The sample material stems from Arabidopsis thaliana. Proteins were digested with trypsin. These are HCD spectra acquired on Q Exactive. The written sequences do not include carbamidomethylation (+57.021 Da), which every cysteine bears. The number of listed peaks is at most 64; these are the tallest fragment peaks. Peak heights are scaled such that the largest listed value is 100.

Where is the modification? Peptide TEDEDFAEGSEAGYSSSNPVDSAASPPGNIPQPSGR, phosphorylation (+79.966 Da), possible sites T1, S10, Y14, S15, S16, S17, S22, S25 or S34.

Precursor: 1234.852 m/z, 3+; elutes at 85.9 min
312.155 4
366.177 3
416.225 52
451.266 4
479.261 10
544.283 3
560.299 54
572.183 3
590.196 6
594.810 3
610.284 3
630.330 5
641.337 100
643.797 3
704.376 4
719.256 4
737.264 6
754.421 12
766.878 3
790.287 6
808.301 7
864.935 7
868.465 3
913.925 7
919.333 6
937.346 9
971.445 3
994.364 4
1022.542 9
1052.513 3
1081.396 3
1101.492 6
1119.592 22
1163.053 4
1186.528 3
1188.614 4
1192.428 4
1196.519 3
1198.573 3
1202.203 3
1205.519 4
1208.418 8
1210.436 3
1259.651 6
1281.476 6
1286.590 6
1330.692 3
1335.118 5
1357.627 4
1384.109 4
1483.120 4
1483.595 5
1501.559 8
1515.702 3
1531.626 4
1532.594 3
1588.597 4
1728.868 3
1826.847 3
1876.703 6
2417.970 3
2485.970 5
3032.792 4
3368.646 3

Take y12 2+ at 643.797, y12 at 1286.590 and y13 at 1357.627: this evidence fits S25 and not S22. S25, not S17, is consistent with y18 2+ at 913.925, y12 at 1286.590 and b18 at 1876.703. A fit to y18 2+ at 913.925, y12 at 1286.590 and b18 at 1876.703 is obtained with S25 and not with S16. The modification sits at S25, so the peptide is TEDEDFAEGSEAGYSSSNPVDSAAS(+79.97)PPGNIPQPSGR.

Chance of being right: 0.99
Peak annotations: y4 416.23; y5 544.28; y6 641.34; y7 754.42; y8 868.47; y10 1022.54; y11 1119.59; y11 2+ 560.30; y12 1286.59; y12 2+ 643.80; y13 1357.63; y15 1515.70; y18 1826.85; y18 2+ 913.93; y22 2+ 1101.49; b5 590.20; b6 737.26; b7 808.30; b8 937.35; b9 994.36; b10 1081.40; b11 1210.44; b12 1281.48; b14 1501.56; b15 1588.60; b18 1876.70; y12-H3PO4 1188.61; y12-H3PO4 2+ 594.81; y13-H3PO4 1259.65; y13-H3PO4 2+ 630.33; y14-H3PO4 1330.69; y16-H3PO4 2+ 766.88; y18-H3PO4 1728.87; y18-H3PO4 2+ 864.94; y22-H3PO4 2+ 1052.51; b5-H2O 572.18; b6-H2O 719.26; b7-H2O 790.29; b8-H2O 919.33; b11-H2O 1192.43; b25-H3PO4 2485.97; internal-PVD 312.16; internal-PPGN 366.18; internal-PPGNI 479.26